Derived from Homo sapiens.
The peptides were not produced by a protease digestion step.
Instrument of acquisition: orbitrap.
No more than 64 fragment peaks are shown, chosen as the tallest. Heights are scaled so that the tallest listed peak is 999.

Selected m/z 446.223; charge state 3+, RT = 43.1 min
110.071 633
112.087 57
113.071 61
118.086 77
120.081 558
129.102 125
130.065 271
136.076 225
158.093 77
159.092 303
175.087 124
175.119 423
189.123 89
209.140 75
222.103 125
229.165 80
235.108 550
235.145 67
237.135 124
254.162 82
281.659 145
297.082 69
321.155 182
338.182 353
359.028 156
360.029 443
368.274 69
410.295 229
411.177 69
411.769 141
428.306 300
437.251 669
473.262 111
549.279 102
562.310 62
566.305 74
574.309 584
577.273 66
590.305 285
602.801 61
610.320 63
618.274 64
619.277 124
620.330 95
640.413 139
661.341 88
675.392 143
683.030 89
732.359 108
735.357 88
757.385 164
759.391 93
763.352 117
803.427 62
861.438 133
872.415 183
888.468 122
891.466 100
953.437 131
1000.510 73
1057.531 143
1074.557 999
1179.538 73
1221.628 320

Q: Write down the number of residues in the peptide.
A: It has 10 residues.

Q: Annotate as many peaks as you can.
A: y1+ +R = 175.119 | y2+ +Y = 338.182 | y3+ +V = 437.251 | y4+ +H = 574.309 | y6+ +TW = 861.438 | y8+ +GR = 1074.557 | y9+ +F = 1221.628 | b5+ = 577.273 | b6+ +W = 763.352 | y1-NH3+ = 158.093 | y2-NH3+ = 321.155 | y7-NH3+ = 1000.510 | y8-NH3+ = 1057.531 | y9-NH3++ = 602.801 | a2+ = 235.108 | a5+ = 549.279 | a6+ = 735.357 | int. HV-CO = 209.140 | int. HV = 237.135 | H immonium = 110.071 | R-NH3 immonium = 112.087 | F immonium = 120.081 | Y immonium = 136.076 | W immonium = 159.092

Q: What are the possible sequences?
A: DFGRTWHVYR 0.99

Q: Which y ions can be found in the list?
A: y1, y2, y3, y4, y6, y8 and y9.